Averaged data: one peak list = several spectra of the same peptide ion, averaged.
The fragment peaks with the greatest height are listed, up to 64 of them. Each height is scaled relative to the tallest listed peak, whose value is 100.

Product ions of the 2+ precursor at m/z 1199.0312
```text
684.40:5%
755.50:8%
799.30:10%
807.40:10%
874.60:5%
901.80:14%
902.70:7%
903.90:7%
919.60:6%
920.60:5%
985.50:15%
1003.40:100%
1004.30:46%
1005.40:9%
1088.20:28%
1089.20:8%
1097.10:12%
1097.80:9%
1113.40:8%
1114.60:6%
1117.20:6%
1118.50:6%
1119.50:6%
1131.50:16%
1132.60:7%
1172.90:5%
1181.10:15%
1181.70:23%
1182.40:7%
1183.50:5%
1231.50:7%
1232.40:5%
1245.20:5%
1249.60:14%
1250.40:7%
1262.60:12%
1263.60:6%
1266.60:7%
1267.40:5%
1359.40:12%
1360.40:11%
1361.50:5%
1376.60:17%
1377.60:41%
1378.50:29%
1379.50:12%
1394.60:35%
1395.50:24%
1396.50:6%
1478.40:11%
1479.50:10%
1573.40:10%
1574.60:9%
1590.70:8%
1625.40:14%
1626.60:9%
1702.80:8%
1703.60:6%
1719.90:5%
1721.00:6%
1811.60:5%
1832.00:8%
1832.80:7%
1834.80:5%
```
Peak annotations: y9 at 1003.40, y9 iso1 at 1004.30, b11-NH3 at 1377.60, b11 at 1394.60, b11-NH3 iso1 at 1378.50, b11 iso1 at 1395.50, b11-H2O at 1376.60, y10 at 1131.50, y9-H2O at 985.50, y14 at 1625.40, b10-NH3 at 1249.60, y11 at 1262.60, b18++ at 1097.10, y13 at 1478.40, y7 at 807.40, y13 iso1 at 1479.50, y14 iso1 at 1626.60, b14-NH3 at 1702.80, b6-NH3 at 755.50, y10-H2O at 1113.40, b15-NH3 at 1832.00, b13 at 1590.70, b15-NH3 iso1 at 1832.80, b10-NH3 iso1 at 1250.40, b10 at 1266.60, y10 iso1 at 1132.60, y10-H2O iso1 at 1114.60, b14 iso1 at 1721.00, b7 at 919.60, y11 iso1 at 1263.60, b9-NH3 at 1118.50, y15 at 1811.60, b14 at 1719.90, b10 iso1 at 1267.40
Ranking:
1. QKLDTWFSEMQPVEETQDGE (90%)
Modifications: none | Molecular formula: C103H153N25O39S | Explained intensity: 66% | Cleavages seen: 9 of 19 | Species: Escherichia coli

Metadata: The biological material was derived from Escherichia coli. Fragmentation method: CID. MS2 resolution: low (0.5 m/z tolerance).